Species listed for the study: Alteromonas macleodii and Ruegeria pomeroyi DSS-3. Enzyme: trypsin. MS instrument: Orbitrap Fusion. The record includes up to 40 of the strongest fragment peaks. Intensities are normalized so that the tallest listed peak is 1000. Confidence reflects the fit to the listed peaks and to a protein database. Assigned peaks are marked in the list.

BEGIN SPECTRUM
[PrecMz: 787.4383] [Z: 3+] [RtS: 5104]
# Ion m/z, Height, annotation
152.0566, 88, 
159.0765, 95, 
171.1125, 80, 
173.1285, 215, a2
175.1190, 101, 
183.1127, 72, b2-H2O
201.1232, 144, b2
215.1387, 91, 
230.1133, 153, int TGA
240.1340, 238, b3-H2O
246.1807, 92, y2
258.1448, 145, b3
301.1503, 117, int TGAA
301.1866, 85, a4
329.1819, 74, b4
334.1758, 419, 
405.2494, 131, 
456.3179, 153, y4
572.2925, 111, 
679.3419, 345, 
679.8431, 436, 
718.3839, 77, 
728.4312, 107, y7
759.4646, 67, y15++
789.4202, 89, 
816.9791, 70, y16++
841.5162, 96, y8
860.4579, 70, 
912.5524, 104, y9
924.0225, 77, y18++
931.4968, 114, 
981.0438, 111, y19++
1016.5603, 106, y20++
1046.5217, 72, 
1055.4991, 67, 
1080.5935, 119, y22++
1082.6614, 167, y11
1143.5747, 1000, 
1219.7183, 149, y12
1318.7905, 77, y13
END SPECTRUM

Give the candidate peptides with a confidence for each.
#1 VTGAANDVDAKVHGLAIANSPLVK - very strong

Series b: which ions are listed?
b2, b3 and b4.

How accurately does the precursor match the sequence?
Compared with the calculated m/z (787.4359), the error amounts to +3.0 ppm.

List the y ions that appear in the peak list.
y2, y4, y7, y8, y9, y11, y12, y13, y15, y16, y18, y19, y20 and y22.